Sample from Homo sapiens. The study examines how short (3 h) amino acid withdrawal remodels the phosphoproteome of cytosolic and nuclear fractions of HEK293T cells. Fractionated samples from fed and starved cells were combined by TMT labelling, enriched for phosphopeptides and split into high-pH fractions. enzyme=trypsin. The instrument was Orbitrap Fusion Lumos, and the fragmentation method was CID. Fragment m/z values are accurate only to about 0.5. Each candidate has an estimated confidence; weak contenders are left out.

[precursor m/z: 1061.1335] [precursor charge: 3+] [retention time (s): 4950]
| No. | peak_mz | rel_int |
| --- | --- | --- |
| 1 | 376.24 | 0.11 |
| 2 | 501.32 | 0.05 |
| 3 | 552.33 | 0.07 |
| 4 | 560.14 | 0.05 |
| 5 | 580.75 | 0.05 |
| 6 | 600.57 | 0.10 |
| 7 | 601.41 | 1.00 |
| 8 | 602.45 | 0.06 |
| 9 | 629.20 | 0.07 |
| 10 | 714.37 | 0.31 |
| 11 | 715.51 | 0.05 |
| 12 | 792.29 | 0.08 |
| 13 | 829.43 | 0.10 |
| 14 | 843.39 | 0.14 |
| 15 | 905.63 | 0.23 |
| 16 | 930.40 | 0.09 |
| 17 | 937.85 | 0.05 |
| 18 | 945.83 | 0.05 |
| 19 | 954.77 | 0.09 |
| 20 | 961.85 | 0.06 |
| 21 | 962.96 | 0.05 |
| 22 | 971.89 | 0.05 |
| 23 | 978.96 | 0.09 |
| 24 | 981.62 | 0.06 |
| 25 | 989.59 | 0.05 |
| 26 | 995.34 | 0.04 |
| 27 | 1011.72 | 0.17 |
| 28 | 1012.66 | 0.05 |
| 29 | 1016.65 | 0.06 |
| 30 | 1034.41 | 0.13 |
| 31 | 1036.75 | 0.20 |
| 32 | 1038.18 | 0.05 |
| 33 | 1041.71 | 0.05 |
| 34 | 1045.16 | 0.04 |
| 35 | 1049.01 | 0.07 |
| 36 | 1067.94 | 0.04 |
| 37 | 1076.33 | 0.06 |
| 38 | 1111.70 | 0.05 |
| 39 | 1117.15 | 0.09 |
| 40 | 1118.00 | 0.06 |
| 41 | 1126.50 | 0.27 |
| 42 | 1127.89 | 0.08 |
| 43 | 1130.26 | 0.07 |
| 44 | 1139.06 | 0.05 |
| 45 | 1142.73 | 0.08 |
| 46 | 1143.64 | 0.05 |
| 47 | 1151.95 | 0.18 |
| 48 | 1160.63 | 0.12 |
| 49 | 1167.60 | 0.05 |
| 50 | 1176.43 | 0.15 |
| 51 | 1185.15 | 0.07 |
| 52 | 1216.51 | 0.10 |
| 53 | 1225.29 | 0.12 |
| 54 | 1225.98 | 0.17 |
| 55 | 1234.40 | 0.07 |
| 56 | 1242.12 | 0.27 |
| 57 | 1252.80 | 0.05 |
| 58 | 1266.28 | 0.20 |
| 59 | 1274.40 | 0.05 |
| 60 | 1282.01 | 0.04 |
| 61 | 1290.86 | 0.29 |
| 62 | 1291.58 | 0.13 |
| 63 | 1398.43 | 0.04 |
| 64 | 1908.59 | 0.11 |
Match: (tmt)-TAVQYIES(ph)S(ph)DS(ph)EEIETSELPQK(tmt)
Reliability: good, 95%
Alternative assignments: none close
Modified residues: a TMT 6/10/11-plex tag on the N-terminus, phosphorylation on S8, phosphorylation on S9, phosphorylation on S11 and a TMT 6/10/11-plex tag on K22
Chemical formula: C121[13C]8H210N27[15N]2O57P3
Theoretical neutral mass: 3180.3847 Da
Precursor mass error: -1.9 ppm
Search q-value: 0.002
Source protein: Helicase-like transcription factor (HLTF, Q14527)
Location: 390-411
Precursor neutral mass: 3180.379 Da
Order taken from the database: T1-V3, S8-E13, E15-T16, P20-Q21
What each peak is: y1 (376.24), b3 (501.32), y8 2+ (580.75), y3 (601.41), y3 isotope (602.45), b4 (629.20), y4 (714.37), y4 isotope (715.51), b5 (792.29), y5 (843.39), b6 or b13-H3PO4 2+ (905.63), y6 (930.40), b13-H2O 2+ (945.83), b13 2+ (954.77), b14 2+ (1011.72), b7 (1034.41), b16 2+ (1126.50), y16 2+ (1139.06), y8 (1160.63), b18-H2O 2+ (1225.29), b18 2+ (1234.40), b19-H3PO4 2+ (1242.12), b19-H2O 2+ (1282.01), b19 2+ or b20-H3PO4 2+ (1290.86), b13 (1908.59)